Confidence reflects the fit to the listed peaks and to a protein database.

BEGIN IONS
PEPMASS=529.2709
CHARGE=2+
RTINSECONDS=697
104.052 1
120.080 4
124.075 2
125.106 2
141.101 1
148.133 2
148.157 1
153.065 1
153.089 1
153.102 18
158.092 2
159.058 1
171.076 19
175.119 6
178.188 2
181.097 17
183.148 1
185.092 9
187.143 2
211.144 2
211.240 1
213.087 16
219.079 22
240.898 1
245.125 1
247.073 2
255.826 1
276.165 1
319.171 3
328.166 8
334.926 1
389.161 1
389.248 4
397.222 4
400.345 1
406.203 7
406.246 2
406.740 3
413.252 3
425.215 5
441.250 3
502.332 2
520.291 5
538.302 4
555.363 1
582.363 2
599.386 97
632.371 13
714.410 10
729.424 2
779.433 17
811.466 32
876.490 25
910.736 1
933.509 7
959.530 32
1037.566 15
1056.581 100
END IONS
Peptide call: DMPDPLLTR - 0.99
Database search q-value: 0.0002 | Residues whose order the peaks leave open: D1-M2
Fragment annotation:
M immonium	104.052
y1-NH3	158.092
y1	175.119
a2	219.079
b2	247.073
y2	276.165
y3	389.248
y4	502.332
y5-NH3	582.363
y5	599.386
y6	714.410
y7	811.466

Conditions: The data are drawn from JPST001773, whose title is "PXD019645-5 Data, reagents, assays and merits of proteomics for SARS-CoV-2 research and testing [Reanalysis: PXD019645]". Digestion: trypsin. Which instrument? Orbitrap Fusion Lumos.